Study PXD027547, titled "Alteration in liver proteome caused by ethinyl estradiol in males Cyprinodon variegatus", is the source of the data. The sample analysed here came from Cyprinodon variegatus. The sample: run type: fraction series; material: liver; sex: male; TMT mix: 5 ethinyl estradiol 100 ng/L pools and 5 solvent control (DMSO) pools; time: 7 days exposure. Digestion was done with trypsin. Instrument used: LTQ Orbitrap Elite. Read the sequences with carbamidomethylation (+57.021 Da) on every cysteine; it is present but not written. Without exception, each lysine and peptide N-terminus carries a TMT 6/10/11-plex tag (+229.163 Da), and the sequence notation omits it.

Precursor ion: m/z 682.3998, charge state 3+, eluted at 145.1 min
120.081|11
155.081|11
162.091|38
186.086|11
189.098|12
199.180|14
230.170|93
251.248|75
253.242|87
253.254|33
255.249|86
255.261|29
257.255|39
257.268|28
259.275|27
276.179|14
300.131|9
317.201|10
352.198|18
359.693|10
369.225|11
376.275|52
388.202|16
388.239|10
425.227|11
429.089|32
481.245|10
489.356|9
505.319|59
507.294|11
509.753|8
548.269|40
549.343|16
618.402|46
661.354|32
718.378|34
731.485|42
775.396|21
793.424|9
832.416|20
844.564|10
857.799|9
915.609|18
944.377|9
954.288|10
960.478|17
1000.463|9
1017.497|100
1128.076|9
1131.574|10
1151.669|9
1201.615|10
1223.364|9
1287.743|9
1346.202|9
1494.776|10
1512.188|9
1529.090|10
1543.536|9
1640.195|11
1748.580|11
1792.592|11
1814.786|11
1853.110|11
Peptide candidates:
* SACIGGGQGIAIILEK, probability 99%
Elemental formula: C84[13C]8H159N21[15N]2O26S
Theoretical neutral mass: 2044.1756 Da
Backbone bonds with an ion: 15 of 15
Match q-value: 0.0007
Protein's organism: Cyprinodon variegatus
Residues the ladder does not order: none
Ion assignments: {"intact tag": 230.170, "int GGGQ": 300.131, "b1+": 317.201, "y1+": 376.275, "b2+": 388.239, "y2+": 505.319, "b3+": 548.269, "y3+": 618.402, "b4+": 661.354, "b5+": 718.378, "y4+": 731.485, "b6+": 775.396, "b7+": 832.416, "y5+": 844.564, "y6+": 915.609, "b8+": 960.478, "b9-NH3+": 1000.463, "b9+": 1017.497, "b11+": 1201.615}